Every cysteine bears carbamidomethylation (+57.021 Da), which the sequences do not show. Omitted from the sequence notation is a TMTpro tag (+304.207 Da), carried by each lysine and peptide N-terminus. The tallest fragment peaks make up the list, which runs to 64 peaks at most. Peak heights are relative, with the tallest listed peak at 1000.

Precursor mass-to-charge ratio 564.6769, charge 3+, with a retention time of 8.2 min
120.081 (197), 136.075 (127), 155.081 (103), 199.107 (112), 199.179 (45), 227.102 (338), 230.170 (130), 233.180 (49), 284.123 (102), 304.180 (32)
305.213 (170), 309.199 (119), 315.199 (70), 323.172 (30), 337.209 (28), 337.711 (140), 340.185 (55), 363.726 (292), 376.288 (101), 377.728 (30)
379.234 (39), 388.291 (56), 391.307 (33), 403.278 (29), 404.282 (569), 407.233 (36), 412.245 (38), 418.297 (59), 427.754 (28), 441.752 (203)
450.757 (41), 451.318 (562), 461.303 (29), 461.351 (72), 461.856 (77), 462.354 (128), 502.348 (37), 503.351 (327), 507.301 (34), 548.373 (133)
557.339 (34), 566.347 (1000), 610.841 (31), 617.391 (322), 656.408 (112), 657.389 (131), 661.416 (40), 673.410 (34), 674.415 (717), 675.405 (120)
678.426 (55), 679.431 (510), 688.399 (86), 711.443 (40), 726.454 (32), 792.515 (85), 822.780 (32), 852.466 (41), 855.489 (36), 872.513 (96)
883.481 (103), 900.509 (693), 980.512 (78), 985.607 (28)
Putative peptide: VVNGPEILN(deam)K, high
Molecular formula: C64[13C]14H132N14[15N]4O22; Error: -1.5 ppm; Backbone bonds with an ion: 8 of 9; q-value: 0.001; From protein: Vesicle-fusing ATPase (NSF, P46459); Position in protein: 284-293; Taxon: Homo sapiens; Observed mass: 1691.009 Da
Peak labels: int. GP 155.08, int. PE-CO 199.11, int. PE 227.10, int. GPE 284.12, tag ion 305.21, int. PEI 340.19, a1 376.29, b1 404.28, y1 451.32, b2 503.35, y2 566.35, b3 617.39, b4-H2O 656.41, b4-NH3 657.39, y3-H2O 661.42, b4 674.42, y3 679.43, y4 792.52, a6 872.51, b6-NH3 883.48, b6 900.51

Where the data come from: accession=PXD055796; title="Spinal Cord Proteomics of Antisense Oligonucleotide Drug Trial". The sample was sourced from Homo sapiens. Sample conditions: run type: fraction series; material: spinal cord tissue; extract: high-pH reversed-phase peptide fraction; fraction: 86. Proteins were digested with trypsin. The peptide ions were fragmented by HCD; the mass spectrometer was Orbitrap Astral.